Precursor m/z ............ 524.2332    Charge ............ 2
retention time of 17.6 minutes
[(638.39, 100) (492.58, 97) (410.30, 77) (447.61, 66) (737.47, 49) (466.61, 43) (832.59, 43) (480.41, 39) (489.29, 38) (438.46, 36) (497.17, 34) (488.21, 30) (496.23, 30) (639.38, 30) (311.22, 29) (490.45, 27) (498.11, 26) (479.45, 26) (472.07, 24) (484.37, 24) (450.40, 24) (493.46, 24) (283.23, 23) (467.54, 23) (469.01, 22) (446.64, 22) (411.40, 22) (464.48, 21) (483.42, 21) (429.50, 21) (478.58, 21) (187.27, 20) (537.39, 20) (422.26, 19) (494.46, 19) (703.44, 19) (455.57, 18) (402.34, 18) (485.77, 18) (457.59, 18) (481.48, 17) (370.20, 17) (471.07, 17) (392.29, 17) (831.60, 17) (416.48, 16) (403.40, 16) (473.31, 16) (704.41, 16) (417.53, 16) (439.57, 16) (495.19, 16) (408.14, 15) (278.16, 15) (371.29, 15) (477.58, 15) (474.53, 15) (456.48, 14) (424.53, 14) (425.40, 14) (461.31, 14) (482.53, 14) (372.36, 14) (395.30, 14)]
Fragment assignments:
a_2: 283.23
b_2: 311.22
b_3-H2O: 392.29
b_3: 410.30
b_3 M+1: 411.40
y_3: 450.40
y_4: 537.39
y_5: 638.39
y_5 M+1: 639.38
y_6: 737.47
Peptide: M[+15.9949]YVTSM[+15.9949]QR, probability 95%
Mods: oxidation on M1 and oxidation on M6
Theoretical neutral mass: 1046.4525 Da
Share of listed intensity explained: 24%
Protein match: Thiol-dependent reductase 1 (TCDM_06784, V5DBY4)
Position in protein: 187-194
Observed mass: 1046.452 Da
Residues whose order the peaks leave open: M1-Y2, M6-R8

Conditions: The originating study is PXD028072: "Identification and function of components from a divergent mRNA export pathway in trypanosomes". The sample derives from Trypanosoma cruzi Dm28c. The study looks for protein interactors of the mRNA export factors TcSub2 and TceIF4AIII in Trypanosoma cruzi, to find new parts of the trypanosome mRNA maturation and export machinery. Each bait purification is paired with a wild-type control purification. Recorded for this sample: strain: Dm28c; genotype: wild type. Proteins were digested with trypsin. Acquisition was done on LTQ Orbitrap XL ETD. Fragment tolerance: 0.5 m/z.